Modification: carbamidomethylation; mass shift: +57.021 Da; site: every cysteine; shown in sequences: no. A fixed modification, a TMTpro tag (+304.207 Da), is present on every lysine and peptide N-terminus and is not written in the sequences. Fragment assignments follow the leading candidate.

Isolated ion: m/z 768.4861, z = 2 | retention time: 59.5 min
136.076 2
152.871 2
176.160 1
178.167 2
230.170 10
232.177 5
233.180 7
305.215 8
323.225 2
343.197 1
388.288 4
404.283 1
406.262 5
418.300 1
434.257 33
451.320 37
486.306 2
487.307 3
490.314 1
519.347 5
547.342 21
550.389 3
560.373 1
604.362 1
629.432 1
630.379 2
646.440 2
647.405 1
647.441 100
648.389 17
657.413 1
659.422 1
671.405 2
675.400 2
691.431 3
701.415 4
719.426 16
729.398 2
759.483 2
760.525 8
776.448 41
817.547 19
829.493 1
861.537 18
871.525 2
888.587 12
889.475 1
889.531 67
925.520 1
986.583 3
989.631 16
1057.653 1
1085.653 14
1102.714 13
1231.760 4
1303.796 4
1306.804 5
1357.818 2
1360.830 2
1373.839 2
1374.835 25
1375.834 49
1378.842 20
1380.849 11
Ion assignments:
- y1 +K, 451.320
- y2 +V, 550.389
- y3 +P, 647.441
- y4 +L, 760.525
- y5 +G, 817.547
- y6 +A, 888.587
- y7 +T, 989.631
- y8 +I, 1102.714
- b1 +E, 434.257
- b2 +I, 547.342
- b3 +T, 648.389
- b4 +A, 719.426
- b5 +G, 776.448
- b6 +L, 889.531
- b7 +P, 986.583
- b8 +V, 1085.653
- y3-H2O, 629.432
- b3-H2O, 630.379
- b4-H2O, 701.415
- b6-H2O, 871.525
- a1, 406.262
- a2, 519.347
- a4, 691.431
- a6, 861.537
- a8, 1057.653
- prec-H2O++, 759.483
- int. ITAG, 343.197
- whole tag, 305.215
Peptide: EITAGLPVK
How sure: confident
Runners-up: n/a
PTMs: only the fixed ones | Monoisotopic mass: 1534.9580 Da | Error: -0.2 ppm | Share of listed intensity explained: 72% | Bond coverage: 8 of 8 | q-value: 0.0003 | Source protein: Amyloid protein-binding protein 2 (Appbp2, Q9DAX9) | Protein positions: 235-243 | Observed mass: 1534.958 Da | Stretches of unproven order: none

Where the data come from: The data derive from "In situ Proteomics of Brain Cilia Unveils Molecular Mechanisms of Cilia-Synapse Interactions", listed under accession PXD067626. The sample was taken from Mus musculus. The sample: extract: streptavidin-enriched biotinylated proteins; fraction: fraction 7. The proteins were cleaved with trypsin. Frag. method: HCD.